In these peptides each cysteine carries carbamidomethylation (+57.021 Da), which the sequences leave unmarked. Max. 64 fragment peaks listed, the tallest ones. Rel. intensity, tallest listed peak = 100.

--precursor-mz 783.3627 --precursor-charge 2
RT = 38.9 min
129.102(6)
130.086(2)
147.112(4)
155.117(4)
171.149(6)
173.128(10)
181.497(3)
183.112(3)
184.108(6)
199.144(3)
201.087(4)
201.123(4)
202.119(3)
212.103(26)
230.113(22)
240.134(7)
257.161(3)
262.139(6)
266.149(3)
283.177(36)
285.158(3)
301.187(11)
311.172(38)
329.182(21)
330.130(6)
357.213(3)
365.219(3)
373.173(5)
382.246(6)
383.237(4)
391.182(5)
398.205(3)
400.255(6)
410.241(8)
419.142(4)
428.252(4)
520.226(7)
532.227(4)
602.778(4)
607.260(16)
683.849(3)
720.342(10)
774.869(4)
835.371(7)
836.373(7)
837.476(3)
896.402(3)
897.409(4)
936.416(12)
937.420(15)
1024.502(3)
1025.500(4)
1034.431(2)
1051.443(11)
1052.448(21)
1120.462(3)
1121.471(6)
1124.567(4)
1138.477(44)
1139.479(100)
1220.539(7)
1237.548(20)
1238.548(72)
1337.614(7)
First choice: AGTVVSDTDLSEEDK (99%)
Bond coverage: 12 of 14
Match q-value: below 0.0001
Stretches of unproven order: A1-T3
Assigned peaks: 1138.477 y(10), 311.172 b(4)-H2O, 212.103 b(3)-H2O, 230.113 b(3), 329.182 b(4), 1237.548 y(11), 607.260 y(5), 936.416 y(8), 1051.443 y(9), 301.187 a(4), 720.342 y(6), 173.128 TV-CO internal, 410.241 b(5)-H2O, 836.373 y(7) iso1, 520.226 y(4), 835.371 y(7), 400.255 a(5), 129.102 y(1)-H2O, 262.139 y(2), 171.149 VV-CO internal, 391.182 y(3), 373.173 y(3)-H2O, 147.112 y(1), 201.123 TV internal, 428.252 b(5), 419.142 SDTD internal, 183.112 TV-H2O internal, 199.144 VV internal, 357.213 GTVV internal, 1120.462 y(10)-H2O, 202.119 a(3), 130.086 y(1)-NH3

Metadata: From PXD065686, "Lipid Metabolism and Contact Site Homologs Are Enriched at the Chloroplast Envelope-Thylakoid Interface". The sample derives from Lathyrus oleraceus. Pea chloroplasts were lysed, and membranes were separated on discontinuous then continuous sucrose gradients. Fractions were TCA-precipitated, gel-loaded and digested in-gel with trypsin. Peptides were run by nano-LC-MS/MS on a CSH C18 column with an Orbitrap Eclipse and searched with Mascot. Sample conditions: material: chloroplast membrane fraction; extract: sucrose gradient membrane fraction, in-gel tryptic digest. Peptides were generated by digestion with trypsin. What were the spectra measured on? Orbitrap Eclipse.